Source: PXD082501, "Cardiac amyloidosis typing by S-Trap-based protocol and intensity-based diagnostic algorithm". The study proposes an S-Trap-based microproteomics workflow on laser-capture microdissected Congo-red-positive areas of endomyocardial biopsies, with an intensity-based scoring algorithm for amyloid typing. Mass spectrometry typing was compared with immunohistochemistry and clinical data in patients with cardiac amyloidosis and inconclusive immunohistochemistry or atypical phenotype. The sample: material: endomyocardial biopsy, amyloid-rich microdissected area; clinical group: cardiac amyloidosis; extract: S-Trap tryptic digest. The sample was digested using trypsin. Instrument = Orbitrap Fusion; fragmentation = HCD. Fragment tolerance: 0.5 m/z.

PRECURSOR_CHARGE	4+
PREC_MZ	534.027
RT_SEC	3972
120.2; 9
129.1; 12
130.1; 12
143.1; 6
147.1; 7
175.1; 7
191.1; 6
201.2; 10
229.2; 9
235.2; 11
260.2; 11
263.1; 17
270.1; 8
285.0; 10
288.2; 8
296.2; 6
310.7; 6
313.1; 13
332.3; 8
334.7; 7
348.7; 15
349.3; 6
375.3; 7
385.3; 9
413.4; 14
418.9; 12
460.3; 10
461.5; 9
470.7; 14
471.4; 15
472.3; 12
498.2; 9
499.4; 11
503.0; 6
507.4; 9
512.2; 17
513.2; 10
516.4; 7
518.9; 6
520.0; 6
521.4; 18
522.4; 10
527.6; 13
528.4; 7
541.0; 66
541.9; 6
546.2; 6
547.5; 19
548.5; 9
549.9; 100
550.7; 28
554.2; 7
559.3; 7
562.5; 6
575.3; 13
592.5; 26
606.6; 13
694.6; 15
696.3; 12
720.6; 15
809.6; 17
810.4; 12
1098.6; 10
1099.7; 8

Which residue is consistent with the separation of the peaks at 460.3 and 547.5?
That is a gap of 87.2, so it matches serine (S) (residue mass 87.0).

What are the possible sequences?
RISDSHEDTGILDFSSLLK
Conf.: 0.99
Runners-up: none

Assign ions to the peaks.
549.9 b10(2+) | 541.0 b10-H2O(2+) | 547.5 y5 | 521.4 b9(2+) | 809.6 y7 | 694.6 y6 | 720.6 b13(2+) | 413.4 b7(2+) | 606.6 b11(2+) | 696.3 b6 | 129.1 a1 or y1-H2O | 260.2 y2 | 460.3 y4 | 1098.6 b10 | 120.2 imm. F | 548.5 y5 iso1 | 270.1 b2 | 1099.7 b10 iso1 | 559.3 b5 | 147.1 y1